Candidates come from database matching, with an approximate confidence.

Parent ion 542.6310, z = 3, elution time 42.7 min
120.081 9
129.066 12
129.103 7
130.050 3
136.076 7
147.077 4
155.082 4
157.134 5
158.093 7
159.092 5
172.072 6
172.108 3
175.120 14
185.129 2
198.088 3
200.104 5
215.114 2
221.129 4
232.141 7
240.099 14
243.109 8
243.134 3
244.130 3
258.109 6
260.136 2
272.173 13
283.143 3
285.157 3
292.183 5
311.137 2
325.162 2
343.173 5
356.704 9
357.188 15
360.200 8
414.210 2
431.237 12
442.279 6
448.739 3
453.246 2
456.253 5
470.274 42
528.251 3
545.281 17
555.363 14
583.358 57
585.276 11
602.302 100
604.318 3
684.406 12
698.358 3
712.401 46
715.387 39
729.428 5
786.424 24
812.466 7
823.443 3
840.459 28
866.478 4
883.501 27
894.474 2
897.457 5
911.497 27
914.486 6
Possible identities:
  RAELLEQALGNAQGR 0.99
Modified residues: none | Mass error: +4.1 ppm | Taxon: Homo sapiens | Residues the ladder does not order: R1-E3
Labelled peaks: 157.134 is int. AL-CO, 158.093 is y1-NH3+, 172.072 is int. GN, 172.108 is int. QA-CO, 175.120 is y1+, 185.129 is int. AL, 200.104 is int. QA, 215.114 is y2-NH3+, 232.141 is y2+, 240.099 is int. EQ-H2O, 243.109 is int. GNA, 243.134 is int. EL, 258.109 is int. EQ, 285.157 is int. LGN, 292.183 is b5++, 343.173 is y3-NH3+, 356.704 is b6++, 357.188 is b3+, 360.200 is y3+, 414.210 is y4-NH3+, 431.237 is y4+, 442.279 is a4+, 453.246 is b4-NH3+, 456.253 is b8++, 470.274 is b4+, 528.251 is y5-NH3+, 545.281 is y5+, 555.363 is a5+, 583.358 is b5+, 585.276 is y6-NH3+, 602.302 is y6+, 684.406 is a6+, 698.358 is y7-NH3+, 712.401 is b6+, 715.387 is y7+, 786.424 is y8+, 812.466 is a7+, 840.459 is b7+, 883.501 is a8+, 894.474 is b8-NH3+, 897.457 is y9-NH3+, 911.497 is b8+, 914.486 is y9+

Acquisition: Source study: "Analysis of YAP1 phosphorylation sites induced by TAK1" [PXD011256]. The sample was prepared from Homo sapiens. The study maps YAP residues phosphorylated by the kinase TAK1. Flag-tagged YAP was immunoprecipitated from HEK293T cells co-transfected with HA-tagged wild-type TAK1 or a kinase-dead TAK1 mutant, and its phosphorylation sites were compared by LC-MS/MS. Enzymatic digestion was performed using trypsin. Data were collected with HCD fragmentation on LTQ Orbitrap Elite.